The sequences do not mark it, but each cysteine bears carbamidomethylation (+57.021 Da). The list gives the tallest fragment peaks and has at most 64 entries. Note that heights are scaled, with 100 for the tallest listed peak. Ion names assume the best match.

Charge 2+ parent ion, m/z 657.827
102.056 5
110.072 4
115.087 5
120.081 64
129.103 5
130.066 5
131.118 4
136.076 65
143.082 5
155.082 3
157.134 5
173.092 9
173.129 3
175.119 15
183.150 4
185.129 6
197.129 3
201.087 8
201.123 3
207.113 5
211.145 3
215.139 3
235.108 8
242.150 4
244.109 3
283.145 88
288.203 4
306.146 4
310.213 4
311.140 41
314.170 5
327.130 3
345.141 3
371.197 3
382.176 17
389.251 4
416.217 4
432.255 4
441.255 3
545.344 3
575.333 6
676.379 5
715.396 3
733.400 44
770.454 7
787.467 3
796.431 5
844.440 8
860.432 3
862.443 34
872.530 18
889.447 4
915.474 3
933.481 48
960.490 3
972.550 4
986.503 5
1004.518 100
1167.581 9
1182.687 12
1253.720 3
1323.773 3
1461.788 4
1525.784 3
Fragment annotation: {"y1 +R": 175.119, "y2 +L": 288.203, "y3 +T": 389.251, "y4 +W": 575.333, "y5 +T": 676.379, "y6 +G": 733.400, "y7 +E": 862.443, "y8 +A": 933.481, "y9 +A": 1004.518, "y10 +Y": 1167.581, "b2 +FY": 311.140, "b3 +A": 382.176, "y6-18": 715.396, "y7-18": 844.440, "y8-18": 915.474, "y9-18": 986.503, "a2": 283.145, "int. AA-28": 115.087, "int. AA": 143.082, "int. AE-28": 173.092, "int. TL-18": 197.129, "int. AE": 201.087, "int. YA-28": 207.113, "int. TL": 215.139, "int. YA": 235.108, "int. YAA": 306.146, "immonium E": 102.056, "immonium F": 120.081, "immonium Y": 136.076}
Peptide candidates:
* FYAAEGTWTLR: 0.99
Modified residues: none
Monoisotopic mass: 1313.6404 Da
Share of listed intensity explained: 80%
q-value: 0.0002
Protein's organism: Streptomyces rimosus
Order not fixed by the main ion series: none

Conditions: Origin (species): Streptomyces rimosus subsp. rimosus. Sample details: material: cells. For digestion, trypsin was used. Tandem mass spectra were obtained on Q Exactive HF. Where isotope peaks gave a fragment's charge, it was converted to its singly charged m/z.